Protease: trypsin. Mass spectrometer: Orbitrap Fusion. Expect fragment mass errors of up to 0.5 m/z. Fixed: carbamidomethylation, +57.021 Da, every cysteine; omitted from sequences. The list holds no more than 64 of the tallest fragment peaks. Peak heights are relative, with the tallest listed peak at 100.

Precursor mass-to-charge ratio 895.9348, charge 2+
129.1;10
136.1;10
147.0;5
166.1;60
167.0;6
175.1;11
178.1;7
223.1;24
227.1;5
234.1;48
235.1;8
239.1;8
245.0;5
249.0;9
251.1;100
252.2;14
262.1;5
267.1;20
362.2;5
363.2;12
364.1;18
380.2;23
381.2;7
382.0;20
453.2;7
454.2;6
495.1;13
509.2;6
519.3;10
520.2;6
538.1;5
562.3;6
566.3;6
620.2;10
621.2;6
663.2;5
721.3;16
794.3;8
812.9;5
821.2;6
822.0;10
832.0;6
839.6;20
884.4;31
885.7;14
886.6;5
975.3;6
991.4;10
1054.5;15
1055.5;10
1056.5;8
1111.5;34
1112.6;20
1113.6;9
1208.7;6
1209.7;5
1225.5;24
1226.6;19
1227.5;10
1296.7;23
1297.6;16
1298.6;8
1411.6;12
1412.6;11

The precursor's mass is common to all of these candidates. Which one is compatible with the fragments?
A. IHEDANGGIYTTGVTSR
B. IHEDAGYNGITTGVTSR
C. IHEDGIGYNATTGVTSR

The answer is IHEDANGGIYTTGVTSR, option A.

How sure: 99%
Interpreted peaks:
* 136.1 = imm(Y)
* 175.1 = y1
* 223.1 = a2
* 234.1 = b2-NH3
* 245.0 = y2-NH3
* 251.1 = b2
* 262.1 = y2
* 362.2 = b3-H2O
* 363.2 = y3
* 380.2 = b3
* 381.2 = b3 isotope
* 495.1 = b4
* 519.3 = y5
* 538.1 = a5
* 566.3 = b5
* 620.2 = y6
* 663.2 = b6-NH3
* 721.3 = y7
* 794.3 = b8
* 839.6 = y16++
* 884.4 = y8
* 1054.5 = y10
* 1055.5 = y10 isotope
* 1111.5 = y11
* 1112.6 = y11 isotope
* 1225.5 = y12
* 1226.6 = y12 isotope
* 1296.7 = y13
* 1297.6 = y13 isotope
* 1411.6 = y14 or b14-NH3